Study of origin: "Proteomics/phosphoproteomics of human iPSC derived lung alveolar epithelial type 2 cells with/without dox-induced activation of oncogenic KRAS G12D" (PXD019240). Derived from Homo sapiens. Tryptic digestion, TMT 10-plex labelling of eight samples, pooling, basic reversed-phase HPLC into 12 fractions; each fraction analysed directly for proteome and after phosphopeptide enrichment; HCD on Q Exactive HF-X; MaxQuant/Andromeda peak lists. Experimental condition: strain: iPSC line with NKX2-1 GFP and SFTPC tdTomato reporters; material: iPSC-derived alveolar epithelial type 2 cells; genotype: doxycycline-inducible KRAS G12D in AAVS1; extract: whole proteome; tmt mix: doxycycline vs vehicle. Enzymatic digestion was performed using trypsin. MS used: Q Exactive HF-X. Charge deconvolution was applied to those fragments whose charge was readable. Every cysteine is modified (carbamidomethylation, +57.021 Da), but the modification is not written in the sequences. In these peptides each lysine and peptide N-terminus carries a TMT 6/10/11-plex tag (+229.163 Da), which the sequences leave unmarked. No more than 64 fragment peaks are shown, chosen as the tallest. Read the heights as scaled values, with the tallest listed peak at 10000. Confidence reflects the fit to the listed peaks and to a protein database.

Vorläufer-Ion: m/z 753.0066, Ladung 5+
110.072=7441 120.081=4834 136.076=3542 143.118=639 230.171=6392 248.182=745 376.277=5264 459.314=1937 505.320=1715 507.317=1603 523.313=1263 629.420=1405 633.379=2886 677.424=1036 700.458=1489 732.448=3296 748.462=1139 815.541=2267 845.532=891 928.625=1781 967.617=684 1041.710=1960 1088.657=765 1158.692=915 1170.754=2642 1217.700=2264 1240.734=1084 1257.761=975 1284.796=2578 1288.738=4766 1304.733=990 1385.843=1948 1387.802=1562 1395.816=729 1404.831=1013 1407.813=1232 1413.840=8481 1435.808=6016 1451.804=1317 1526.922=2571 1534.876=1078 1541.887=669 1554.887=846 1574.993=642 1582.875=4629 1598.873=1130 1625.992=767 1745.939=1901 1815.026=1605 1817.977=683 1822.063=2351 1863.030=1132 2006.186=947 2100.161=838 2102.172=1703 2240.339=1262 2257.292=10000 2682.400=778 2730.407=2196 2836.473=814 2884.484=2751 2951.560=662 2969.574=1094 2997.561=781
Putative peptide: AMKLGEEAFFYHSNCKEP[+15.9949]GIAGLMK [tentative]; or AMKLGEEAFFYH[+15.9949]SNCKEPGIAGLMK [doubtful]
Protein match: Thymocyte nuclear protein 1 (THYN1, Q9P016) | Position in protein: 104-128
Matched peaks (first sequence):
110.072=7441[Imm-H] 120.081=4834[Imm-F] 136.076=3542[Imm-Y] 143.118=639[unassigned] 230.171=6392[intact tag] 248.182=745[unassigned] 376.277=5264[y1] 459.314=1937[unassigned] 505.320=1715[unassigned] 507.317=1603[y2] 523.313=1263[unassigned] 629.420=1405[unassigned] 633.379=2886[unassigned] 677.424=1036[y4] 700.458=1489[unassigned] 732.448=3296[unassigned] 748.462=1139[y5] 815.541=2267[unassigned] 845.532=891[unassigned] 928.625=1781[unassigned] 967.617=684[unassigned] 1041.710=1960[unassigned] 1088.657=765[b6] 1158.692=915[unassigned] 1170.754=2642[unassigned] 1217.700=2264[b7] 1240.734=1084[unassigned] 1257.761=975[unassigned] 1284.796=2578[unassigned] 1288.738=4766[b8] 1304.733=990[unassigned] 1385.843=1948[unassigned] 1387.802=1562[unassigned] 1395.816=729[unassigned] 1404.831=1013[unassigned] 1407.813=1232[a9] 1413.840=8481[unassigned] 1435.808=6016[b9] 1451.804=1317[unassigned] 1526.922=2571[unassigned] 1534.876=1078[unassigned] 1541.887=669[unassigned] 1554.887=846[a10] 1574.993=642[unassigned] 1582.875=4629[b10] 1598.873=1130[unassigned] 1625.992=767[unassigned] 1745.939=1901[b11] 1815.026=1605[unassigned] 1817.977=683[unassigned] 1822.063=2351[unassigned] 1863.030=1132[unassigned] 2006.186=947[unassigned] 2100.161=838[unassigned] 2102.172=1703[unassigned] 2240.339=1262[unassigned] 2257.292=10000[unassigned] 2682.400=778[unassigned] 2730.407=2196[b17] 2836.473=814[unassigned] 2884.484=2751[unassigned] 2951.560=662[unassigned] 2969.574=1094[unassigned] 2997.561=781[unassigned]